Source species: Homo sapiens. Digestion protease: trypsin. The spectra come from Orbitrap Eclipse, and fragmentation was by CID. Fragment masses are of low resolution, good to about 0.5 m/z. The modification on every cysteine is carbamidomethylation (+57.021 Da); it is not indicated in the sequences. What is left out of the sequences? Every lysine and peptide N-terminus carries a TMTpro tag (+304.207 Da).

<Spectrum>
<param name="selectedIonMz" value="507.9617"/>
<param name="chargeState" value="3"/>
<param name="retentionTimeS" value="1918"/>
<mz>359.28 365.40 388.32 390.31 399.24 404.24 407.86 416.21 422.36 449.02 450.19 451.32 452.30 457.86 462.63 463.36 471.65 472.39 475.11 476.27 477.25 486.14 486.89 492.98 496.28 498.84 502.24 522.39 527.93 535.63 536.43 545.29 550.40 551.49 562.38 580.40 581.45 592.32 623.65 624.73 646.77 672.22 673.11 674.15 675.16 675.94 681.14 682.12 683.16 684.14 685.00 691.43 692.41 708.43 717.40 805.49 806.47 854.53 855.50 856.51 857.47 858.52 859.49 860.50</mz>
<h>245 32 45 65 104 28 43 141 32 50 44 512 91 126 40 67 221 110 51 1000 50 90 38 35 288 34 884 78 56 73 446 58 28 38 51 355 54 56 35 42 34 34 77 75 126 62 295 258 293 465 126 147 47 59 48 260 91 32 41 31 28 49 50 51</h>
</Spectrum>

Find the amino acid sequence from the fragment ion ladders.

A neutral mass of 1520.863 Da follows from the precursor at m/z 507.9617 with charge 3+.

y ions, from the C-terminus, starting at water plus a proton (19.018):
y1 451.32: +432.30 = K(+304.21)
y2 580.40: +129.08 = E
y3 717.40: +137.00 = H
From the final y ion to the full peptide (MH+): 804.47 = an unread stretch

b series | from N-terminus | start H+ (1.007):
b1 404.24: +403.23 = V with the terminal +304.21
b3 592.32: +188.08 = maybe G + M, or S + T; order not shown
b4 691.43: +99.11 = V
b5 805.49: +114.06 = N
Delta (MH+ - H2O - last b): 698.37 = an unread stretch

What the steps support is V(188.08 Da)VNHEK; they leave the rest open.

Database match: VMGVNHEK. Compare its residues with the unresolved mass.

The gap of 188.08 is MG, calculated 188.062.
Whole peptide: calculated 1520.863 Da, measured 1520.863.

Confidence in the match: 99%
Fragment assignments: 451.32 is y1; 580.40 is y2; 717.40 is y3; 359.28 is y3²⁺; 416.21 is y4²⁺; 404.24 is b1; 592.32 is b3; 691.43 is b4; 805.49 is b5; 471.65 is b6²⁺; 536.43 is b7²⁺; 502.24 is precursor-H2O³⁺; 452.30 is y1 iso1; 581.45 is y2 iso1; 692.41 is b4 iso1; 806.47 is b5 iso1